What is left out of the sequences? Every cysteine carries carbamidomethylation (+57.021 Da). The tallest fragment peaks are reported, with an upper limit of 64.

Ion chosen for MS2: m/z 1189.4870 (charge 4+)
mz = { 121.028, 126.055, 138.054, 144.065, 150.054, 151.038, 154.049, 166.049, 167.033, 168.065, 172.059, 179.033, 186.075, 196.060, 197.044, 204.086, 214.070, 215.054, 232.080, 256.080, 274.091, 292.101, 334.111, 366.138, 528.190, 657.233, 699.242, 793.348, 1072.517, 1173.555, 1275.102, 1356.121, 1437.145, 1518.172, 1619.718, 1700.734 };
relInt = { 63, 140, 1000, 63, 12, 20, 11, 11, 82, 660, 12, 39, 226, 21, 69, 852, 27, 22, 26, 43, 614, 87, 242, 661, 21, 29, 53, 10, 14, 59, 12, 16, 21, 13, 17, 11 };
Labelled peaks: none made
Best hit: unassigned

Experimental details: The biological source of the sample is Equus caballus. 50 µg of each product digested by modified FASP (3K MWCO filter, DTT reduction, iodoacetamide alkylation) with trypsin or GluC for 16 h, C18 ZipTip desalting; LC-MS/MS on Q Exactive. Sample conditions: material: pregnant mare serum gonadotropin product; product: company A. Enzymatic digestion was performed using trypsin. The instrument used was Q Exactive.